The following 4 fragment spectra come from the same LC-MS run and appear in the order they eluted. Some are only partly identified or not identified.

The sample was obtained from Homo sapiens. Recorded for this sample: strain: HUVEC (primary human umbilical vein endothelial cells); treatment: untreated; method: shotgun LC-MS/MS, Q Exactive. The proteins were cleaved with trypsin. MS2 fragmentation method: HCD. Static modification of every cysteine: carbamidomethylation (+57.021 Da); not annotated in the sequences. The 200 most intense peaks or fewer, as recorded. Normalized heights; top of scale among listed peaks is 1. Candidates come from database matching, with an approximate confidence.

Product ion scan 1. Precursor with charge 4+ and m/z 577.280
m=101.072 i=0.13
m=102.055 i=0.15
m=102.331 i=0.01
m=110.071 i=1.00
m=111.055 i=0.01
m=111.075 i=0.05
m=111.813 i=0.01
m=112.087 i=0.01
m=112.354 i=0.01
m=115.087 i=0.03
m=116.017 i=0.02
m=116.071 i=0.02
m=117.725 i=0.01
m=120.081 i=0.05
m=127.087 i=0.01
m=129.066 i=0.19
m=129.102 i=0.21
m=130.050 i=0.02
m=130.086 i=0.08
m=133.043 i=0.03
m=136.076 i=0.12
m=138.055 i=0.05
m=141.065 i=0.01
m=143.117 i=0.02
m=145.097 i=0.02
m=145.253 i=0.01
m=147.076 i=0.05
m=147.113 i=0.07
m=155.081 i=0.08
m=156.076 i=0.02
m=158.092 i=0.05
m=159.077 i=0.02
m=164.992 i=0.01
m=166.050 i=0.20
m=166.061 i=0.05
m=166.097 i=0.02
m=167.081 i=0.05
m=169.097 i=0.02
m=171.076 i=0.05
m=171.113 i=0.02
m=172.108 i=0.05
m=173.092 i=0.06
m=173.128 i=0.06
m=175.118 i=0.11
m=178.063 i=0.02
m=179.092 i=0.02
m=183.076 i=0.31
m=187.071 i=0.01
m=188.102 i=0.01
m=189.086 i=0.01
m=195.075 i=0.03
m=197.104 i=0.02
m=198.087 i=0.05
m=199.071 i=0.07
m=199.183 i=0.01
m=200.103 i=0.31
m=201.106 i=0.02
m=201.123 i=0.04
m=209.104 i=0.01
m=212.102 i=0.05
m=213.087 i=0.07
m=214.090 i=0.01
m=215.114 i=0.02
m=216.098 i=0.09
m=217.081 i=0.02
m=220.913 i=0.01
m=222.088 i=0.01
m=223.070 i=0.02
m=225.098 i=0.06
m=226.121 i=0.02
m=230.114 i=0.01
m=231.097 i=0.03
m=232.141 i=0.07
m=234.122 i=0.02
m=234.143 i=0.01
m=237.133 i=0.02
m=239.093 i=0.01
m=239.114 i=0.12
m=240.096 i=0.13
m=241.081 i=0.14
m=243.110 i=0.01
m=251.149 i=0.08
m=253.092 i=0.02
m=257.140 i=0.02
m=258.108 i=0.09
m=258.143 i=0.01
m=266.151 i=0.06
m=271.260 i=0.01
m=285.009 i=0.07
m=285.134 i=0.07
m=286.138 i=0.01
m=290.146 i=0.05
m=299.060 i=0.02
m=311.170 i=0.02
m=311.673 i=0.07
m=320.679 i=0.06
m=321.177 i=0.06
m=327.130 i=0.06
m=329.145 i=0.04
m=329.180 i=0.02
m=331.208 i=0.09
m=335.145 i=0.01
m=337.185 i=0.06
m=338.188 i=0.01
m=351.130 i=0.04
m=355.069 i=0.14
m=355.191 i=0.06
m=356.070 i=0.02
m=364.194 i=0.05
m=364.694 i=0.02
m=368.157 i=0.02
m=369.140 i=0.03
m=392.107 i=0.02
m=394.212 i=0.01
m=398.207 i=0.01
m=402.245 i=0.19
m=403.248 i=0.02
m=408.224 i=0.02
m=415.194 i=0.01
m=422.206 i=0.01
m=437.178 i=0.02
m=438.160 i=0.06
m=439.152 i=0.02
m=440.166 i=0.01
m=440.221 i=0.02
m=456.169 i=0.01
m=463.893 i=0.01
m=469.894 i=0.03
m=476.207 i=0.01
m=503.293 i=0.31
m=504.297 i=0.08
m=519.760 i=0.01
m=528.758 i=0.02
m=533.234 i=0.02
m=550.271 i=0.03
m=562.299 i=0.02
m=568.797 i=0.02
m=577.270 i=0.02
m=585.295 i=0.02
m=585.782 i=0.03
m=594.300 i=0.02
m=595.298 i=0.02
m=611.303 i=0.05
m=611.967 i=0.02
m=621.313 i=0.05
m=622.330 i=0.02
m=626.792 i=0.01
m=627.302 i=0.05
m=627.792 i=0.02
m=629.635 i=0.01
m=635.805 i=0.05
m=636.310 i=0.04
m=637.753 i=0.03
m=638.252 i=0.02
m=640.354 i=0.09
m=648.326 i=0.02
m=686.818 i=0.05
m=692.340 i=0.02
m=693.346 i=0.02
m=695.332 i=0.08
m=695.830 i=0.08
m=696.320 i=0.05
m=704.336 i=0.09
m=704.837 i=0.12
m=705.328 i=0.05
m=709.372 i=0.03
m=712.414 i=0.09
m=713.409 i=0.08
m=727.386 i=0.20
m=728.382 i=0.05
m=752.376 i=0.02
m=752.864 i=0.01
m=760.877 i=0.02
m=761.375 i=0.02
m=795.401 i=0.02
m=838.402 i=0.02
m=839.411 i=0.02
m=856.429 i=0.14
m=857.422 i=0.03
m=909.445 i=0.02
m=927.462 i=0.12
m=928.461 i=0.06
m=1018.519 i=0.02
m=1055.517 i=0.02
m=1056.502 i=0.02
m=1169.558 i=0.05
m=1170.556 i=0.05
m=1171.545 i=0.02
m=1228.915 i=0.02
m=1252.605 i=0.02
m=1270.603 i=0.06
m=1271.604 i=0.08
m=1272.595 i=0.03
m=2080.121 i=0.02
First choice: AQEQQ[Deamidated]SLIHTNQAESHTAVGR [45%] / AQEQ[Deamidated]QSLIHTNQAESHTAVGR [30%] / AQEQQSLIHTNQAESHTAVGR as its M+1 isotope [10%]
From protein: Multimerin-1 (MMRN1, Q13201)
Protein positions: 284-304
Organism: Homo sapiens
Explained peaks for the first candidate:
ion	m/z
y1 +R	175.118
y2 +G	232.141
y3 +V	331.208
y4 +A	402.245
y5 +T	503.293
y6 +H	640.354
y6++	320.679
y7 +S	727.386
y7++	364.194
y8 +E	856.429
y9 +A	927.462
y10 +Q	1055.517
y11 +N	1169.558
y11++	585.295
y12 +T	1270.603
y12++	635.805
y13++ +H	704.336
y13+++	469.894
y14++ +I	760.877
b2 +AQ	200.103
b3 +E	329.145
b19+++	692.340
y1-NH3	158.092
y2-NH3	215.114
y6-H2O	622.330
y6-H2O++	311.673
y7-H2O	709.372
y7-H2O++	355.191
y8-H2O	838.402
y9-H2O	909.445
y10-NH3++	519.760
y12-H2O	1252.605
y12-NH3++	627.302
y13-H2O++	695.332
y13-NH3++	695.830
y14-NH3++	752.376
b2-NH3	183.076
a2	172.108
int AV-CO	143.117
int TA-CO	145.097
int TA-H2O	155.081
int AV	171.113
int TA	173.092
int SL-CO	173.128
int TN-CO	188.102
int Q[Deamidated]S-CO	189.086
int SH-CO	197.104
int TN-H2O	198.087
int Q[Deamidated]S-H2O	199.071
int SL	201.123
int TN	216.098
int Q[Deamidated]S	217.081
int SH	225.098
int QE-CO	230.114
int HT	239.114
int QE-H2O	240.096
int NQ	243.110
int IH	251.149
int QE	258.108
int TAVG	329.180
int TNQA	415.194
imm(Q)	101.072
imm(E)	102.055
imm(H)	110.071
imm(R-NH3)	112.087
imm(H) iso1	111.075
b2 iso1	201.106
y7++ iso1	364.694
y4 iso1	403.248
y5 iso1	504.297
y12++ iso1	636.310
y13++ iso1	704.837
y14++ iso1	761.375
y8-H2O iso1	839.411
y9 iso1	928.461
y11 iso1	1170.556
y12 iso1	1271.604

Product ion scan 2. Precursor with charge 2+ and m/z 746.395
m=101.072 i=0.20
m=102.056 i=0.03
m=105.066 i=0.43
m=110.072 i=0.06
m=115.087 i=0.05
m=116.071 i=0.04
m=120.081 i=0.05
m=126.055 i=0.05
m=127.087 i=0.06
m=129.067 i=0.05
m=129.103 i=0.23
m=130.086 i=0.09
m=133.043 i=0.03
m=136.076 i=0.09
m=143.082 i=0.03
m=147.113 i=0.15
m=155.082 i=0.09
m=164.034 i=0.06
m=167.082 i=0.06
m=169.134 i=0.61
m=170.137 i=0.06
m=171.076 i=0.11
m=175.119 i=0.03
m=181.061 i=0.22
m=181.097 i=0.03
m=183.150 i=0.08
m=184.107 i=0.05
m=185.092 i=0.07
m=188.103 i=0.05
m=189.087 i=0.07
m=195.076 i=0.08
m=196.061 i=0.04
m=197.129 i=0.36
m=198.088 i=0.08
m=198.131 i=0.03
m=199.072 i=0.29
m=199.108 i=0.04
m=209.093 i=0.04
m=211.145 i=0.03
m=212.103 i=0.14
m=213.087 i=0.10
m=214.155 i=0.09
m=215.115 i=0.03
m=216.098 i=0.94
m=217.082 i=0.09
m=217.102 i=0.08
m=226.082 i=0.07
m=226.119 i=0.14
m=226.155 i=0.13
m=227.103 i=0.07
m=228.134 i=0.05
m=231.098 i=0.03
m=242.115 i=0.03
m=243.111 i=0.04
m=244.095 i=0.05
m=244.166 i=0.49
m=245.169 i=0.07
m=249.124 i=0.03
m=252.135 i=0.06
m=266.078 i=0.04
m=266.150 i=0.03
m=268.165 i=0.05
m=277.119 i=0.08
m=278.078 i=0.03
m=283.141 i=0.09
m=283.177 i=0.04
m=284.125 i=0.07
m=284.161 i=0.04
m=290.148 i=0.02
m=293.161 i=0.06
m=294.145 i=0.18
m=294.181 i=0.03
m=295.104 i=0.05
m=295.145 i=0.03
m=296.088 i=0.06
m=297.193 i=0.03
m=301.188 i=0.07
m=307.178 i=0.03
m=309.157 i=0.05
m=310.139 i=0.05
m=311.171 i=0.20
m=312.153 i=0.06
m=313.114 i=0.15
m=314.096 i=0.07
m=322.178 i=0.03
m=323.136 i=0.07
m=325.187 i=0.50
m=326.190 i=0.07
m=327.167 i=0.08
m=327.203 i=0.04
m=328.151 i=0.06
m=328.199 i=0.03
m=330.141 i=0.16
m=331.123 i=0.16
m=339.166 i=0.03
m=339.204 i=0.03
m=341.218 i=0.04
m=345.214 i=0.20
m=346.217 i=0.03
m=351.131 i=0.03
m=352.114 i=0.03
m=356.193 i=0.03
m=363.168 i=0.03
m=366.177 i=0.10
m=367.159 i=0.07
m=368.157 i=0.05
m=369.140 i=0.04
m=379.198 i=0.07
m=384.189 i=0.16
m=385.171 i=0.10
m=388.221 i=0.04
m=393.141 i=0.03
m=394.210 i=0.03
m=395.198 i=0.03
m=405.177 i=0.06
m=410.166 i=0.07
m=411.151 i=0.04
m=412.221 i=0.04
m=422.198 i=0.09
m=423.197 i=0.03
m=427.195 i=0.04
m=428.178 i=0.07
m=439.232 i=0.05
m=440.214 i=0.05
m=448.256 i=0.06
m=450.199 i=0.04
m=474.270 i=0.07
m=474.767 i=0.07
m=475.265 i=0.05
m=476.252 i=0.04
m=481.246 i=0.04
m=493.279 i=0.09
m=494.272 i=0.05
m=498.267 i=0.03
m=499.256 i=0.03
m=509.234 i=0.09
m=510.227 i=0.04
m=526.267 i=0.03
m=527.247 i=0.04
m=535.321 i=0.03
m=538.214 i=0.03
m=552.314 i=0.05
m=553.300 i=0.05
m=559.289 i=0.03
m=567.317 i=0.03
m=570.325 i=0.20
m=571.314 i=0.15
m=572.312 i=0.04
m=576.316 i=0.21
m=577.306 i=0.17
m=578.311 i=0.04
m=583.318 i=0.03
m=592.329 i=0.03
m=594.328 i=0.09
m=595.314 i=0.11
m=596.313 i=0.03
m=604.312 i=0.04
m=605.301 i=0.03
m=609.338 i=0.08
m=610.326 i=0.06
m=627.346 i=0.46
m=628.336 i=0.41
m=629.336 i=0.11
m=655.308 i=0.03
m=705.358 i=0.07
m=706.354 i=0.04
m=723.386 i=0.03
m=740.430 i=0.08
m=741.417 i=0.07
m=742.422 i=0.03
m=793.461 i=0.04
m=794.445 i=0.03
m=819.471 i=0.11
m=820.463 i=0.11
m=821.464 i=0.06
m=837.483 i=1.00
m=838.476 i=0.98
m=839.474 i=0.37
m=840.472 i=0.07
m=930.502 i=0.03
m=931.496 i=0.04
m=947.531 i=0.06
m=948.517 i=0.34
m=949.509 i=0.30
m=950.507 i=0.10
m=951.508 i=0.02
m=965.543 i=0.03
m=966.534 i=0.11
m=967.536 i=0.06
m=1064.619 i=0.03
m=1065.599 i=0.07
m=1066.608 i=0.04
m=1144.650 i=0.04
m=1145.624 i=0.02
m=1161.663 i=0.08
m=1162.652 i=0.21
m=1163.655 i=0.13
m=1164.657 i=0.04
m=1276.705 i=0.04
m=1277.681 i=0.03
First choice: SQNPVQ[Deamidated]PIGPQTPK [65%] / SQN[Deamidated]PVQPIGPQTPK [20%] / SQNPVQPIGPQ[Deamidated]TPK [15%]
From protein: Interstitial collagenase (MMP1, P03956)
Protein positions: 263-276
Organism: Homo sapiens
Explained peaks for the first candidate:
ion	m/z
y1 +K	147.113
y2 +P	244.166
y3 +T	345.214
y5 +PQ	570.325
y6 +G	627.346
y7 +I	740.430
y8 +P	837.483
y9 +Q[Deamidated]	966.534
y10 +V	1065.599
y11 +P	1162.652
b2 +SQ	216.098
b3 +N	330.141
b4 +P	427.195
b5 +V	526.267
b6 +Q[Deamidated]	655.308
y1-H2O	129.103
y1-NH3	130.086
y2-H2O	226.155
y3-H2O	327.203
y5-H2O	552.314
y5-NH3	553.300
y6-H2O	609.338
y6-NH3	610.326
y8-H2O	819.471
y8-NH3	820.463
y9-H2O	948.517
y11-NH3	1145.624
b2-H2O	198.088
b2-NH3	199.072
b3-NH3	313.114
b4-NH3	410.166
b5-NH3	509.234
a2	188.103
a5	498.267
int PIG	268.165
int GPQ	283.141
int PQT-H2O	309.157
int NPV	311.171
int PQT	327.167
int GPQT	384.189
int QNPV	439.232
int NPVQ[Deamidated]	440.214
int PIGPQ	493.279
int PIGPQT	594.328
imm(Q)	101.072
b2 iso1	217.102
y2 iso1	245.169
y3 iso1	346.217
y8-NH3 iso1	821.464
y9 iso1	967.536
y10 iso1	1066.608
y11 iso1	1163.655
y11 iso2	1164.657

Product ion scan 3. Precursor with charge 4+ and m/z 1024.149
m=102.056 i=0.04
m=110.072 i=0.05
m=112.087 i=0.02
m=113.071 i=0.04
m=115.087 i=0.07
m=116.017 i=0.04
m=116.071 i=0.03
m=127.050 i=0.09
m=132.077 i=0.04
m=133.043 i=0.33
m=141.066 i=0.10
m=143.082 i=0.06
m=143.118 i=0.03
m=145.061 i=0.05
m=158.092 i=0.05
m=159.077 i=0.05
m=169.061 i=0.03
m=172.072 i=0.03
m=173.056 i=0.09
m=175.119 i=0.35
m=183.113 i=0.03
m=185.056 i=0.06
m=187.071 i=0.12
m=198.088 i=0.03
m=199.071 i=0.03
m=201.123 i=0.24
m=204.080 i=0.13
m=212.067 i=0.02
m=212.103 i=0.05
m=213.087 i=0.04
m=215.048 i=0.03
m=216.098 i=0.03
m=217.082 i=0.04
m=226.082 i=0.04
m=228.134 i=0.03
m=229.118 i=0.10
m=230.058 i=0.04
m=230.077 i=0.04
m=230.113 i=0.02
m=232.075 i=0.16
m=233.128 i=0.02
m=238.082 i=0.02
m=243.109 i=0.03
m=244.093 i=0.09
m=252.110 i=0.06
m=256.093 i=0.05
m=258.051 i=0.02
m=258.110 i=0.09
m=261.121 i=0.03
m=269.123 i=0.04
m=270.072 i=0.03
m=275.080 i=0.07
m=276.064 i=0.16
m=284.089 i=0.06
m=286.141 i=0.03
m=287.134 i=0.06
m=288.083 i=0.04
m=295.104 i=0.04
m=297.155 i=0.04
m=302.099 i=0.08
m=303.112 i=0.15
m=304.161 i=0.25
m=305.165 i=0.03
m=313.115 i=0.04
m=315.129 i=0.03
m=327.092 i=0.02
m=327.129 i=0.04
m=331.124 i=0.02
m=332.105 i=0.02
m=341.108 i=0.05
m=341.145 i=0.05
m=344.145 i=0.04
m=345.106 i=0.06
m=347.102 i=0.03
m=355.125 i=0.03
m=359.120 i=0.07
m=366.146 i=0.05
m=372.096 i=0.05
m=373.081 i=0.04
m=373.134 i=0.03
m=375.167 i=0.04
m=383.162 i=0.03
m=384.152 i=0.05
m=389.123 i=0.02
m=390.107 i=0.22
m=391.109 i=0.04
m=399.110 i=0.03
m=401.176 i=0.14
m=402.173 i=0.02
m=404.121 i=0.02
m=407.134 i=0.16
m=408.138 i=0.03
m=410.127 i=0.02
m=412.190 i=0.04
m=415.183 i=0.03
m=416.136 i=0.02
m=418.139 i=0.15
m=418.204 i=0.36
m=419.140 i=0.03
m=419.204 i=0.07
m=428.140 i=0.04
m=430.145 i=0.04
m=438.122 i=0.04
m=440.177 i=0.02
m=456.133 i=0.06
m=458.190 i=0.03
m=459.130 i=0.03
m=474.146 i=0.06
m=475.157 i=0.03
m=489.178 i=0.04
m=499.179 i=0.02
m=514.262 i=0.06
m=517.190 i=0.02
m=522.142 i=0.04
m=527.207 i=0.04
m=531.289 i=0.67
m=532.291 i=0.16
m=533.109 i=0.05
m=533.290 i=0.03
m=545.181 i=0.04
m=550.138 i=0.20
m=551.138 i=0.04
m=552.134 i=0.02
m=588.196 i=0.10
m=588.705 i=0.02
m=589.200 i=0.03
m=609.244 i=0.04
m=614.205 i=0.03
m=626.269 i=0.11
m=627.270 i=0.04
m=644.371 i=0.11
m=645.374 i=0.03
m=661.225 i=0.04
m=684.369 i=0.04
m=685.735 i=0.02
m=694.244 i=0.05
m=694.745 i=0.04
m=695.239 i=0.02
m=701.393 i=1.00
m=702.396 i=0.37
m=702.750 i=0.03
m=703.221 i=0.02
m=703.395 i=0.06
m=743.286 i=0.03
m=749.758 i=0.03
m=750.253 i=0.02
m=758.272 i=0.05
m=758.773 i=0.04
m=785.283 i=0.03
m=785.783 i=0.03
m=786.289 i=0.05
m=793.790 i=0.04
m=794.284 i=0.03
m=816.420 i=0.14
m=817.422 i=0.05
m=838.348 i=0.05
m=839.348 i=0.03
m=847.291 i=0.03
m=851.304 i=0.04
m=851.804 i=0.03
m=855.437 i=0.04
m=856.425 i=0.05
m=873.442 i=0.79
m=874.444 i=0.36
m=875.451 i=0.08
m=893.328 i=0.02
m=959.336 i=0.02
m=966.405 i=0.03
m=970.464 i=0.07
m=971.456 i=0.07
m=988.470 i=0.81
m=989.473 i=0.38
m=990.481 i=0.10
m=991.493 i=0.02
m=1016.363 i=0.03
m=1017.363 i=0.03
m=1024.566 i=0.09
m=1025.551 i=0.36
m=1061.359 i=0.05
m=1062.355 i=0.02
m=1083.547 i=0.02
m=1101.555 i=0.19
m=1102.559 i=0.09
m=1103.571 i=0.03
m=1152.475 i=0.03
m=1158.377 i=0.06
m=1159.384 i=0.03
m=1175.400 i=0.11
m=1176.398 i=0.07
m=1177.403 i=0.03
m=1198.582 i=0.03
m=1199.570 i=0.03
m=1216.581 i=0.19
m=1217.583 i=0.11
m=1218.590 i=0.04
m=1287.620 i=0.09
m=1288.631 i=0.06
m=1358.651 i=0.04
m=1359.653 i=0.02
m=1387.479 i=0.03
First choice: CDNCPYNHNPDQADTDNN[Deamidated]GEGDACAADIDGDGILNER [80%] / CDNCPYNHNPDQADTDN[Deamidated]NGEGDACAADIDGDGILNER [15%]
From protein: Thrombospondin-1 (THBS1, P07996)
Protein positions: 774-810
Organism: Homo sapiens
Explained peaks for the first candidate:
ion	m/z
y1 +R	175.119
y2 +E	304.161
y3 +N	418.204
y4 +L	531.289
y5 +I	644.371
y6 +G	701.393
y7 +D	816.420
y8 +G	873.442
y9 +D	988.470
y10 +I	1101.555
y11 +D	1216.581
y12 +A	1287.620
y13 +A	1358.651
b2 +CD	276.064
b3 +N	390.107
b4 +C	550.138
b8	1061.359
b9 +N	1175.400
b11 +PD	1387.479
b11++	694.244
b12++ +Q	758.272
b13++ +A	793.790
b14++ +D	851.304
b16++ +TD	959.336
b17++ +N	1016.363
y1-NH3	158.092
y2-NH3	287.134
y3-NH3	401.176
y4-NH3	514.262
y6-NH3	684.369
y8-H2O	855.437
y9-H2O	970.464
y10-H2O	1083.547
b2-H2O	258.051
b3-H2O	372.096
b3-NH3	373.081
b4-NH3	533.109
b9-NH3	1158.377
b11-NH3++	685.735
b12-NH3++	749.758
b13-NH3++	785.283
a1	133.043
a4	522.142
int AA-CO	115.087
int AA	143.082
int N[Deamidated]G-CO	145.061
int AD-CO	159.077
int N[Deamidated]G	173.056
int AD	187.071
int DT-H2O	199.071
int DI-CO	201.123
int AC-CO	204.080
int NP	212.103
int PD	213.087
int DQ-CO	216.098
int DT	217.082
int LN	228.134
int DI	229.118
int DN	230.077
int AC	232.075
int PY-CO	233.128
int DQ	244.093
int NH	252.110
int AAD	258.110
int PY	261.121
int NC	275.080
int N[Deamidated]GE-H2O	284.089
int IDG	286.141
int DGD	288.083
int N[Deamidated]GE	302.099
int ACA	303.112
int TDN-H2O	313.115
int DQA	315.129
int NPD	327.129
int TDN	331.124
int PDQ	341.145
int DID	344.145
int DNN[Deamidated]	345.106
int DAC	347.102
int N[Deamidated]GEG	359.120
int EGDA	373.134
int PYN	375.167
int GDAC	404.121
int ADID	415.183
int DACA	418.139
int PDQAD	527.207
int PYNHN	626.269
imm(E)	102.056
imm(H)	110.072
imm(R-NH3)	112.087
y2 iso1	305.165
b3 iso1	391.109
int DACA iso1	419.140
y3 iso1	419.204
y4 iso1	532.291
y4 iso2	533.290
b4 iso1	551.138
int PYNHN iso1	627.270
y5 iso1	645.374
b11++ iso1	694.745
y6 iso1	702.396
y6 iso2	703.395
b12-NH3++ iso1	750.253
b12++ iso1	758.773
b13-NH3++ iso1	785.783
b13-NH3++ iso2	786.289
b13++ iso1	794.284
y7 iso1	817.422
b14++ iso1	851.804
y8 iso1	874.444
y8 iso2	875.451
y9 iso1	989.473
y9 iso2	990.481
y9 iso3	991.493
b8 iso1	1062.355
y10 iso1	1102.559
y10 iso2	1103.571
b9-NH3 iso1	1159.384
b9 iso1	1176.398
b9 iso2	1177.403
y11 iso1	1217.583
y11 iso2	1218.590
y12 iso1	1288.631
y13 iso1	1359.653

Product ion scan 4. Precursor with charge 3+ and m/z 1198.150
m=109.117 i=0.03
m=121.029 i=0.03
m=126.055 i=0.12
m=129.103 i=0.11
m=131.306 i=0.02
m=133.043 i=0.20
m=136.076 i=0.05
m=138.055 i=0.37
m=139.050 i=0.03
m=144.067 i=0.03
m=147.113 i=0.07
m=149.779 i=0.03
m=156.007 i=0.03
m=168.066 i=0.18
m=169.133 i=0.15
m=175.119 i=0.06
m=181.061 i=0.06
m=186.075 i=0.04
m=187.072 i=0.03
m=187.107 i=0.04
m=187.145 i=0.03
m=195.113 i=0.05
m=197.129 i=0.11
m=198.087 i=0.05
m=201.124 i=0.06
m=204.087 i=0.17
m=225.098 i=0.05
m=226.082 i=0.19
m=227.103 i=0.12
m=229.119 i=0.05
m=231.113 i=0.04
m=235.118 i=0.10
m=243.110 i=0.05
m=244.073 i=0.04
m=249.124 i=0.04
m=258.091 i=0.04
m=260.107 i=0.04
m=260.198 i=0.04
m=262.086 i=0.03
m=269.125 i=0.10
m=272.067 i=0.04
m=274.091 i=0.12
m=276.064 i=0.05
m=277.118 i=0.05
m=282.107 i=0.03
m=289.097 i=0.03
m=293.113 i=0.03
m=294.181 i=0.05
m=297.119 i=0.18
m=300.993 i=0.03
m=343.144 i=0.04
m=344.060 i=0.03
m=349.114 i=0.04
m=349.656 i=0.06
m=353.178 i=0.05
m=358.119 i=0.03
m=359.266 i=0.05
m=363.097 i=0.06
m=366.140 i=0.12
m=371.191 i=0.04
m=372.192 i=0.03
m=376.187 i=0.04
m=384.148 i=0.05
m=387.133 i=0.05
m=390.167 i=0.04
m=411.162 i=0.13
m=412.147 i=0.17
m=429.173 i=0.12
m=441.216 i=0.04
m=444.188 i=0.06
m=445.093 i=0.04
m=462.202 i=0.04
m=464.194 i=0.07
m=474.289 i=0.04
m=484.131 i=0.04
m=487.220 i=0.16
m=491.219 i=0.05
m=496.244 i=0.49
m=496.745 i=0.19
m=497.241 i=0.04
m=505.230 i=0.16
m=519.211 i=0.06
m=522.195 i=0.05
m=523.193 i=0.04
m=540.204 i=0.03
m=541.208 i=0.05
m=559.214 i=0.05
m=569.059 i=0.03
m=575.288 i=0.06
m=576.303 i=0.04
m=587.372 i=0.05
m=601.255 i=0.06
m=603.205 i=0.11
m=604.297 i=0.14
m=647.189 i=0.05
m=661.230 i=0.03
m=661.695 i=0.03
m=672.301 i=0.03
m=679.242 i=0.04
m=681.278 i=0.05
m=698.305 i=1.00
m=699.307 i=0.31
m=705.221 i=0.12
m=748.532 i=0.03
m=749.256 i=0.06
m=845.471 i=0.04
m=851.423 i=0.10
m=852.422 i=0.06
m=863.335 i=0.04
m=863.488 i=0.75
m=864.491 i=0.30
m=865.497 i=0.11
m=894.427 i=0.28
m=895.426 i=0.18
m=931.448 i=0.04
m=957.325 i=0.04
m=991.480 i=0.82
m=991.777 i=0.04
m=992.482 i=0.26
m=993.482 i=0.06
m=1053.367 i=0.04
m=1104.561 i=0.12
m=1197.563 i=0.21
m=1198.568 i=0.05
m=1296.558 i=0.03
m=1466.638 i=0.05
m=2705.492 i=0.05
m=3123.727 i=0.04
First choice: QNADQCCPEYECVCDPVSCDLPPVPHCER as its M+1 isotope [90%]
Chemical formula: C144H219N43O53S6
Calculated monoisotopic mass: 3590.4088 Da
From protein: von Willebrand factor (VWF, P04275)
Protein positions: 2314-2342
Organism: Homo sapiens
Order not fixed by the main ion series: Q1-N2, A3-D4, Q5-D20, P23-V24, C27-E28
Explained peaks:
ion	m/z
y1 +R	175.119
y3 +CE	464.194
y4 +H	601.255
y5 +P	698.305
y5++	349.656
y7 +PV	894.427
y8 +P	991.480
y8++	496.244
y9 +L	1104.561
b2 +QN	243.110
b4 +AD	429.173
y5-NH3	681.278
b2-H2O	225.098
b2-NH3	226.082
b3-NH3	297.119
b4-H2O	411.162
b4-NH3	412.147
b5-NH3	540.204
b8-NH3	957.325
int PPV	294.181
int SCD	363.097
int CPE	387.133
int PEY	390.167
int PEYE	519.211
int PVSCDL	672.301
int PEYEC	679.242
imm(C(cam))	133.043
imm(Y)	136.076
y8++ iso1	496.745
b5-NH3 iso1	541.208
y5 iso1	699.307
y7 iso1	895.426
y8 iso1	992.482
y8 iso2	993.482